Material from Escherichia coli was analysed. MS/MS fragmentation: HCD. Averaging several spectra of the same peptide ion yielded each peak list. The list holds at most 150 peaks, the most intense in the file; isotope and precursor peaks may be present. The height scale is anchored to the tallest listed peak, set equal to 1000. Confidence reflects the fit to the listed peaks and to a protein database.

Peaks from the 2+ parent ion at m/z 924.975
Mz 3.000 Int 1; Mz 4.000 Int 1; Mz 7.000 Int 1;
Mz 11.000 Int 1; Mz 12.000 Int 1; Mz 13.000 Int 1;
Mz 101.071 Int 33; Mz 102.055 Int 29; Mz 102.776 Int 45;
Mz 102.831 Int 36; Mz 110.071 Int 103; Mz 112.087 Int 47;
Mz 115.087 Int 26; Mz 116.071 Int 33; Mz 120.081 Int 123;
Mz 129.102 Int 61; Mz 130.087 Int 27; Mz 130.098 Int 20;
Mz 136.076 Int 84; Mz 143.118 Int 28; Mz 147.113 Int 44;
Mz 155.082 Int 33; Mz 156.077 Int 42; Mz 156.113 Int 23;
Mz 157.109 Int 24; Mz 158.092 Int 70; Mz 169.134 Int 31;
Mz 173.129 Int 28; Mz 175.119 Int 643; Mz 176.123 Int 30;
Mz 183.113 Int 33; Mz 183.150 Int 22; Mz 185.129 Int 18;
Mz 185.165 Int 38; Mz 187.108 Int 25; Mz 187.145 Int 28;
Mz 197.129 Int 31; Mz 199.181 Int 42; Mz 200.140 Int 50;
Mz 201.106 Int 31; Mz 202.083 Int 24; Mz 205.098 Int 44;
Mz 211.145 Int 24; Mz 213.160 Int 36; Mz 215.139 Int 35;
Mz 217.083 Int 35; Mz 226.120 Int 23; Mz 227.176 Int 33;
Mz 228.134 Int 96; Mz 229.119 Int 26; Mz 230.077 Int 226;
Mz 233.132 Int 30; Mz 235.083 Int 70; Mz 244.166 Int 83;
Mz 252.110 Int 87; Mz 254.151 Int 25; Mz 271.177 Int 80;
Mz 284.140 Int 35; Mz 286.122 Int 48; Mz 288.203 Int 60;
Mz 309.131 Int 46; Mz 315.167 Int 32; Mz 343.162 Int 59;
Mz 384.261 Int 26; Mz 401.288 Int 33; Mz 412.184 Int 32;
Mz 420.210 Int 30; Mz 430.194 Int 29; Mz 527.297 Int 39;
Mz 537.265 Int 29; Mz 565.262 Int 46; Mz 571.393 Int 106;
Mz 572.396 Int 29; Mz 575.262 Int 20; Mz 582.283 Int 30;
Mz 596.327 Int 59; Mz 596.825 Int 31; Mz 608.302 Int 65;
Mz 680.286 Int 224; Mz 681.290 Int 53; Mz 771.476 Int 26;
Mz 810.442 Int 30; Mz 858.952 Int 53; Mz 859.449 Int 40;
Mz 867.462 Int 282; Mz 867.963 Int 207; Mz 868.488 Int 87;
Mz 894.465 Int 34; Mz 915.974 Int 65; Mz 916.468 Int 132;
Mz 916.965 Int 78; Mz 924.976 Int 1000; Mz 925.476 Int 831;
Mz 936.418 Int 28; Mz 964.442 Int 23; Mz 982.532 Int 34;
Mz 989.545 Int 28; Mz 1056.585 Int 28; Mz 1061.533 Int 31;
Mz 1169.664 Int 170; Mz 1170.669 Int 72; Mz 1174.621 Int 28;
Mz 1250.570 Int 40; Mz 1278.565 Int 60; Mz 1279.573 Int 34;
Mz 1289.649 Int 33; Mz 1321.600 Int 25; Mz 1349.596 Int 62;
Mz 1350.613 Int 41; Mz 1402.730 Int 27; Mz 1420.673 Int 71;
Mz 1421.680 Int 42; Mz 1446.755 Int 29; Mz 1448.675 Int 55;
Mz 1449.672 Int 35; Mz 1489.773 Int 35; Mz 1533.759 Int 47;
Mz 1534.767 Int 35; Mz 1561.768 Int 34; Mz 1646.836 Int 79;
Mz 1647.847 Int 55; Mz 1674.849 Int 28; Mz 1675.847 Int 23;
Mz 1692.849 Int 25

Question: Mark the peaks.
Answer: 102.055 = immonium E | 112.087 = immonium R-NH3 | 157.109 = y(1)-H2O | 158.092 = y(1)-NH3 | 175.119 = y(1) | 176.123 = y(1) iso1 | 185.165 = internal VI-CO | 199.181 = internal IL-CO | 200.140 = internal NI-CO | 202.083 = a(2) | 213.160 = internal VI | 227.176 = internal IL | 228.134 = internal NI | 230.077 = b(2) | 271.177 = y(2)-NH3 | 288.203 = y(2) | 315.167 = a(3) | 343.162 = b(3) | 384.261 = y(3)-NH3 | 401.288 = y(3) | 412.184 = b(4)-H2O | 430.194 = b(4) | 571.393 = y(5) | 572.396 = y(5) iso1 | 680.286 = b(6) | 681.290 = b(6) iso1 | 771.476 = y(7) | 810.442 = y(15)++ | 858.952 = y(16)-NH3++ | 859.449 = y(16)-NH3++ iso1 | 867.462 = y(16)++ | 867.963 = y(16)++ iso1 | 868.488 = y(8)-NH3 | 915.974 = p-H2O++ | 916.468 = p-NH3++ | 916.965 = p-NH3++ iso1 | 924.976 = p++ | 925.476 = p++ iso1 | 964.442 = b(9) | 982.532 = y(9)-NH3 | 1056.585 = y(10) | 1169.664 = y(11) | 1170.669 = y(11) iso1 | 1250.570 = a(12) | 1278.565 = b(12) | 1279.573 = b(12) iso1 | 1289.649 = y(12)-NH3 | 1321.600 = a(13) | 1349.596 = b(13) | 1350.613 = b(13) iso1 | 1402.730 = y(13)-NH3 | 1420.673 = a(14) | 1421.680 = a(14) iso1 | 1448.675 = b(14) | 1449.672 = b(14) iso1 | 1489.773 = y(14)-NH3 | 1646.836 = a(16) | 1647.847 = a(16) iso1 | 1674.849 = b(16) | 1675.847 = b(16) iso1

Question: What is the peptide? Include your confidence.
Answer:
1) DNISLDLGNNAEAVILR + a sodium ion in place of a proton (+21.982 Da) (site open) - 99%